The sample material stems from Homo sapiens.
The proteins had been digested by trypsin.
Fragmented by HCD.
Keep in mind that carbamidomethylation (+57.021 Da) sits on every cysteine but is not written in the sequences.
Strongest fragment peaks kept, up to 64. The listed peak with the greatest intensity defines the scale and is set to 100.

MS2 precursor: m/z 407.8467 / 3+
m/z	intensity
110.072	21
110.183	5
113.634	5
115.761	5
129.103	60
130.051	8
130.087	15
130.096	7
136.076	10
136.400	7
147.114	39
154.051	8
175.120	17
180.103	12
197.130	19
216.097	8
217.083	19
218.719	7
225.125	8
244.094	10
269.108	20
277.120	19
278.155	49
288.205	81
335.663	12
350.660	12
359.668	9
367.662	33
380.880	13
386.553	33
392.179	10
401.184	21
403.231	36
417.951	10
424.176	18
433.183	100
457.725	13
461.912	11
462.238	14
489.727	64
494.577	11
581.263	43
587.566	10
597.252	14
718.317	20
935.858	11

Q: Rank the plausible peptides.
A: NEIM(+15.99)HSSEMK
Reliability: very high

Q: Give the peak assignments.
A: 147.11: y1, 278.16: y2, 581.26: y5, 718.32: y6, 359.67: y6(2+), 433.18: y7(2+), 489.73: y8(2+), 244.09: b2, 129.10: y1-H2O, 130.09: y1-NH3, 350.66: y6-H2O(2+), 401.18: y7-CH4SO(2+), 424.18: y7-H2O(2+), 457.73: y8-CH4SO(2+), 216.10: a2, 217.08: int. SE, 110.07: Imm-H

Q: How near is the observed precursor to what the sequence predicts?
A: Theoretical m/z 407.8461; mass error +1.4 ppm.

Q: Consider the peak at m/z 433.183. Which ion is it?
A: You are looking at y7(2+) at m/z 433.183, which corresponds to the last 7 residues (MHSSEMK), charge 2+.